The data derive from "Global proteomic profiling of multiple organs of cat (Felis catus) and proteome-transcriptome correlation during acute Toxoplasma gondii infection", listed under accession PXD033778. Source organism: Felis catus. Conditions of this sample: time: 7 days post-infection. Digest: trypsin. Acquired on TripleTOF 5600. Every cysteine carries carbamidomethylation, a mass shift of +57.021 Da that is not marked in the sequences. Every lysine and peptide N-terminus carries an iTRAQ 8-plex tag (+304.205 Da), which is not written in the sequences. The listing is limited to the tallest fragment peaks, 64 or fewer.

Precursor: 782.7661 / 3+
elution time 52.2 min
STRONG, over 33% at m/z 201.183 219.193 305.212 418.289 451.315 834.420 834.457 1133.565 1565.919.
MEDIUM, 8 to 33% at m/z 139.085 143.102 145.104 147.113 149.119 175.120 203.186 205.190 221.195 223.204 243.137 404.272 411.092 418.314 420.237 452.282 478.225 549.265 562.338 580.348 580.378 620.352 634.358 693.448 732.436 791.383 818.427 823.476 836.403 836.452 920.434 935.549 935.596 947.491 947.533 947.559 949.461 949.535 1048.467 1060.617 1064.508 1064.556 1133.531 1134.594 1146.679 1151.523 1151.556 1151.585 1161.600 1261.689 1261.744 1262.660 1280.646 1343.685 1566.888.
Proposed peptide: LSDESLDSFLIELEK (90%)
PTMs: only the fixed ones | Chemical formula: C91[13C]14H172N22[15N]2O35 | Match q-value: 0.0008 | Protein: Family with sequence similarity 91 member A1 (FAM91A1, A0ABI7YF93) | Observed mass: 2345.276 Da
Marked peaks:
305.212 cleaved tag
418.289 b1+
451.315 y1+
620.352 b3+
693.448 y3+
818.427 b5-H2O+
1064.556 b7+
1133.565 b8-H2O+
1151.585 b8+
1280.646 b9-H2O+